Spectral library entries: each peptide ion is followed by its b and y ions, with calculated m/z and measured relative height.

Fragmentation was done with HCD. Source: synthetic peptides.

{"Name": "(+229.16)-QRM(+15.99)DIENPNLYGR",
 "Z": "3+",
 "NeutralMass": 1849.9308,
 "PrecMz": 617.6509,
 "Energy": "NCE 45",
 "ions": {"719.383": [100, "y6"], "175.119": [69, "y1"], "395.204": [43, "y3"], "358.229": [41, "b1"], "622.331": [41, "y5"], "508.288": [39, "y4"], "257.669": [37, "b2^2"], "833.426": [37, "y7"], "232.140": [31, "y2"], "1075.553": [24, "y9"], "566.785": [18, "b7^2"], "962.469": [16, "y8"], "388.700": [14, "b4^2"], "1190.580": [10, "y10"], "509.763": [6, "b6^2"], "514.330": [6, "b2"], "672.332": [4, "b9^2"], "1018.519": [4, "b6"], "445.242": [2, "b5^2"], "776.392": [2, "b4"]}}

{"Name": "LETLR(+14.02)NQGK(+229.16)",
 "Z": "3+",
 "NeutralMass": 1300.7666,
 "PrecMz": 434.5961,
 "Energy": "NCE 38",
 "ions": {"530.327": [100, "y7^2"], "594.849": [50, "y8^2"], "433.297": [18, "y2"], "675.399": [15, "y4"], "479.803": [13, "y6^2"], "243.134": [12, "b2"], "376.276": [7, "y1"], "561.356": [6, "y3"], "423.261": [5, "y5^2"]}}

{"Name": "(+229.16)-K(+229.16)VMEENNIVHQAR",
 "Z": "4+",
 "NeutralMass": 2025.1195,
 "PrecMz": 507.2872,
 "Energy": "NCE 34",
 "ions": {"595.336": [100, "b6^2"], "652.358": [88, "b7^2"], "511.274": [71, "y4"], "538.315": [61, "b5^2"], "610.342": [57, "y5"], "473.793": [40, "b4^2"], "175.119": [27, "y1"], "374.215": [24, "y3"], "409.272": [22, "b3^2"], "256.140": [19, "y4^2"], "343.752": [14, "b2^2"], "246.156": [8, "y2"], "708.900": [6, "b8^2"], "723.426": [6, "y6"], "294.218": [5, "b1^2"], "1075.622": [4, "b5"], "305.675": [3, "y5^2"], "587.428": [3, "b1"], "594.331": [3, "b11^3"], "837.469": [3, "y7"], "946.580": [3, "b4"], "1189.665": [3, "b6"], "1303.708": [2, "b7"], "686.497": [1, "b2"], "817.537": [1, "b3"], "951.512": [1, "y8"]}}

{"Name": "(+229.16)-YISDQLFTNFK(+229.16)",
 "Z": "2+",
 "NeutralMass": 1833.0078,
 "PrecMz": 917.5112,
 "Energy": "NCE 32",
 "ions": {"708.377": [100, "b4"], "393.234": [84, "b1"], "506.318": [52, "b2"], "885.503": [48, "y5"], "376.276": [46, "y1"], "738.435": [42, "y4"], "1126.646": [42, "y7"], "836.435": [41, "b5"], "949.519": [39, "b6"], "1328.705": [33, "y9"], "523.344": [31, "y2"], "637.387": [31, "y3"], "1096.588": [23, "b7"], "998.587": [21, "y6"], "1441.789": [20, "y10"], "593.350": [18, "b3"], "1311.678": [15, "b9"], "1197.635": [11, "b8"], "1241.673": [11, "y8"], "1458.747": [8, "b10"], "721.398": [2, "y10^2"]}}